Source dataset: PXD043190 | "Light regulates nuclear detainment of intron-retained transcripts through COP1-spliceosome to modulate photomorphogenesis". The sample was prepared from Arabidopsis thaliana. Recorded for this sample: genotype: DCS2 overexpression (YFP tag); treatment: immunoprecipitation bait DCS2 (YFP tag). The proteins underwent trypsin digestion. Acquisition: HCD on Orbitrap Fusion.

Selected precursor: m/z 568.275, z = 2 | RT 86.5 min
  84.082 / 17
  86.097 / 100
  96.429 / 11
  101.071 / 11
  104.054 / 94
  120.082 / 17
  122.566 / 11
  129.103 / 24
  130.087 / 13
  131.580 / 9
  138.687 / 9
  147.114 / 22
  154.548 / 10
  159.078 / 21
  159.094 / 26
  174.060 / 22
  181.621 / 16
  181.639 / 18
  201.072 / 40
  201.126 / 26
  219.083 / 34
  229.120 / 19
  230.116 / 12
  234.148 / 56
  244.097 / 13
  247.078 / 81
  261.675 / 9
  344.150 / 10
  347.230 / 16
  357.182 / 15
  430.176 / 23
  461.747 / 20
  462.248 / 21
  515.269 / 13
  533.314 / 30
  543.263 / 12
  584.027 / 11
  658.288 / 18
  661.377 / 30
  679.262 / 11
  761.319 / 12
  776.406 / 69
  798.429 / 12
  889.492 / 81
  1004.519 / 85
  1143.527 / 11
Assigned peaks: y1 at 147.114 | y2 at 234.148 | y3 at 347.230 | y4 at 533.314 | y5 at 661.377 | y6 at 776.406 | y7 at 889.492 | y8 at 1004.519 | b2 at 247.078 | y1-H2O at 129.103 | y1-NH3 at 130.087 | a2 at 219.083 | int(IS) at 201.126 | int(DL) at 229.120 | int(DQ) at 244.097 | int(DLD) at 344.150 | int(LDQ) at 357.182 | int(DQW) at 430.176 | int(QWIS) at 515.269 | int(LDQW) at 543.263 | Imm-K-NH3 at 84.082 | Imm-L/I at 86.097 | Imm-Q at 101.071 | Imm-M at 104.054 | Imm-W at 159.094
Likeliest peptide: MDLDQWISK
Estimated confidence: secure
Mods: none
Elemental formula: C50H78N12O16S
Calculated mass: 1134.5379 Da
Intensity explained: 74%
Stretches of unproven order: none